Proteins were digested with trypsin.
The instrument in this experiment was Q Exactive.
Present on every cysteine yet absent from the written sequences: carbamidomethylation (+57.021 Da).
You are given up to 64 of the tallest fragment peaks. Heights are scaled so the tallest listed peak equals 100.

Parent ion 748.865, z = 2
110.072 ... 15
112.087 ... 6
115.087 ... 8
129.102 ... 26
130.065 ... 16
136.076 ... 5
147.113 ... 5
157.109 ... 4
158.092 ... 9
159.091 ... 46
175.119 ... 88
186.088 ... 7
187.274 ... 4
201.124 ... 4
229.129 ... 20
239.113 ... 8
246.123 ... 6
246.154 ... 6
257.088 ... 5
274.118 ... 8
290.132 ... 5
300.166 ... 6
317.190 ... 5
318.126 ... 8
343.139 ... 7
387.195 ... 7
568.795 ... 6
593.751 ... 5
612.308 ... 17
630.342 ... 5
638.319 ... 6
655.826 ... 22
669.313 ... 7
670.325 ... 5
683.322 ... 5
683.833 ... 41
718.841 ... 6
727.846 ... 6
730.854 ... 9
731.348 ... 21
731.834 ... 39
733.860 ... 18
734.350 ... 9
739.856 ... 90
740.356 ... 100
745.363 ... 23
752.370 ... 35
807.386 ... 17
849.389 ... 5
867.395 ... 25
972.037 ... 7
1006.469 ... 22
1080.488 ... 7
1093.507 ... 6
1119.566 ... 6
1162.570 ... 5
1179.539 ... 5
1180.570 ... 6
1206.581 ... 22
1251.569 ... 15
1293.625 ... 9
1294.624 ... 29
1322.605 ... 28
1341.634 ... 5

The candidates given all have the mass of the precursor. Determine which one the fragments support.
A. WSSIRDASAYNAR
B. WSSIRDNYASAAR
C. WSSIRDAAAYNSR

B; WSSIRDNYASAAR.

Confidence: high
What each peak is: {"imm R-NH3": 112.087, "imm Y": 136.076, "y1-H2O": 157.109, "y1-NH3": 158.092, "imm W": 159.091, "y1": 175.119, "int SI": 201.124, "y2-NH3": 229.129, "a2": 246.123, "y2": 246.154, "b2": 274.118, "y3-NH3": 300.166, "y3": 317.190, "b3-H2O": 343.139, "y4-NH3": 387.195, "y10 2+": 568.795, "y11 2+": 612.308, "b5": 630.342, "y6": 638.319, "y12 2+": 655.826, "y7-H2O": 734.350, "precursor-H2O 2+": 739.856, "precursor-NH3 2+": 740.356, "b6": 745.363, "y7": 752.370, "y8-H2O": 849.389, "y8": 867.395, "y9-NH3": 1006.469, "b9": 1093.507, "y10-NH3": 1119.566, "y11-NH3": 1206.581, "b11": 1251.569, "y12-NH3": 1293.625, "a12": 1294.624, "b12": 1322.605}